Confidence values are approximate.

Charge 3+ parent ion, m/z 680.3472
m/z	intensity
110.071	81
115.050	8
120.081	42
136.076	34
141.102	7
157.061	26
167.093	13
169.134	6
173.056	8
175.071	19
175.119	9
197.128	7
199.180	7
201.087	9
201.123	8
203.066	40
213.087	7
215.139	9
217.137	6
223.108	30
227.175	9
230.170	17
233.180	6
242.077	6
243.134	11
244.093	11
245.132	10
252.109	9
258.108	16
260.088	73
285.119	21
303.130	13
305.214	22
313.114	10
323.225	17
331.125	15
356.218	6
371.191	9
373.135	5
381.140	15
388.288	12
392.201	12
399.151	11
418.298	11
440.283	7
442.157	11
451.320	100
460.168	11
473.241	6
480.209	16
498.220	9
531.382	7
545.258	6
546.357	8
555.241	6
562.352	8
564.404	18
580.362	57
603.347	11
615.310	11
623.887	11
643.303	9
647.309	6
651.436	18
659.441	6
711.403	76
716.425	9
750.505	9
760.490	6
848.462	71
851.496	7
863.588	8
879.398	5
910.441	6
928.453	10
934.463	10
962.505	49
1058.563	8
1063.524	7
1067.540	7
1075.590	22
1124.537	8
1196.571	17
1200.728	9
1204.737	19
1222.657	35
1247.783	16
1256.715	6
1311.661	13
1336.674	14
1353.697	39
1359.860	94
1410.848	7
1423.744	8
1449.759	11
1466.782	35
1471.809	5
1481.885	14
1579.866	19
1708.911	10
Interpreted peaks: 451.320 = y1; 110.071 = immonium H; 711.403 = y3; 260.088 = b3; 848.462 = y4; 580.362 = y2; 962.505 = y5; 120.081 = immonium F; 203.066 = b2; 1353.697 = y8; 1466.782 = y9; 1222.657 = y7; 305.214 = intact tag; 1075.590 = y6; 1579.866 = y10; 175.071 = a2; 258.108 = int(GAE); 331.125 = b4; 1336.674 = y8-NH3; 303.130 = a4; 392.201 = int(LMF); 442.157 = b5-H2O; 1449.759 = y9-NH3; 460.168 = b5; 244.093 = int(DGA); 243.134 = int(EL); 245.132 = int(LM); 313.114 = b4-H2O; 1708.911 = y11; 215.139 = int(EL-CO); 227.175 = int(LL); 371.191 = int(GAEL); 252.109 = int(NH); 201.087 = int(AE); 562.352 = y2-H2O; 1058.563 = y6-NH3; 173.056 = int(DG); 199.180 = int(LL-CO); 356.218 = int(ELL); 555.241 = b6-H2O; 217.137 = int(LM-CO); 242.077 = b3-H2O; 473.241 = y5-NH3 2+; 373.135 = int(DGAE)
Suggested sequence: SDGAELLMFLNHMEK[+304.2071]
Reliability: 99%
Mass error: +0.5 ppm; Cleavages seen: 13 of 14; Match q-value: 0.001; Source protein: Sacsin (Sacs, D4A1D3); Neutral mass: 2038.020 Da

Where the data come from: Material from Rattus norvegicus was analysed. The protease used was trypsin. Tandem mass spectra were obtained on Q Exactive HF.